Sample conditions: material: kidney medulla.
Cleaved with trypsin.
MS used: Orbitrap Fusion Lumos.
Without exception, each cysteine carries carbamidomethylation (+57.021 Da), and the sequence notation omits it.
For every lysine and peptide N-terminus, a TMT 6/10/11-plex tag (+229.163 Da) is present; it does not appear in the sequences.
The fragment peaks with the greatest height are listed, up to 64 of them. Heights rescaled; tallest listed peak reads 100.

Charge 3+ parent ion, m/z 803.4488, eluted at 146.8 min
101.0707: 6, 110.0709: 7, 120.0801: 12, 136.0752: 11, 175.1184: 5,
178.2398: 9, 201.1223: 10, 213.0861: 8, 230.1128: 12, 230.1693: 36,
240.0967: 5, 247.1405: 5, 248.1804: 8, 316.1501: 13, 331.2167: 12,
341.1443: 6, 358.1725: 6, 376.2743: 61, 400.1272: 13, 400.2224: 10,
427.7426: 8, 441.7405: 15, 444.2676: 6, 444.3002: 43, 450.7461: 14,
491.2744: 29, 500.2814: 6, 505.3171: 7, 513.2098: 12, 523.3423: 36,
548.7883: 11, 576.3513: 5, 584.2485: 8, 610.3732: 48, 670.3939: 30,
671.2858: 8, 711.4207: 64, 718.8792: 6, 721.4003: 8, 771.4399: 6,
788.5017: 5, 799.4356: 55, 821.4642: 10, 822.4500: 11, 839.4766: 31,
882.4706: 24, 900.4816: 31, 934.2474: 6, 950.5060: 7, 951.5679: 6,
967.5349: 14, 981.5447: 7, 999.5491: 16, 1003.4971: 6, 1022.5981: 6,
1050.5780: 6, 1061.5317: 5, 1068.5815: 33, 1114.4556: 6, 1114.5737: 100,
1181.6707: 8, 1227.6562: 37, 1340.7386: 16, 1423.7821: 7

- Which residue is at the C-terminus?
  Lysine [K].

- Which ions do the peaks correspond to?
  376.2743: y1
523.3423: y2
610.3732: y3
711.4207: y4
839.4766: y5
967.5349: y6
1068.5815: y7
1181.6707: y8
331.2167: b1
444.3002: b2
670.3939: b4
799.4356: b5
900.4816: b6
999.5491: b7
1114.5737: b8
1227.6562: b9
1340.7386: b10
821.4642: y5-H2O
822.4500: y5-NH3
950.5060: y6-NH3
1050.5780: y7-H2O
882.4706: b6-H2O
981.5447: b7-H2O
1423.7821: b11-H2O
771.4399: a5
201.1223: TV internal
230.1128: TQ internal
316.1501: TVD internal
358.1725: TQQ internal
671.2858: PEETVD internal
101.0707: immonium Q
120.0801: immonium F
230.1693: intact tag

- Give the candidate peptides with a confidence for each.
    TLPEETVDLITQQTSFK [99%]

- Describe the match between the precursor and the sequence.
  The calculated m/z is 803.4490, so the error is -0.3 ppm.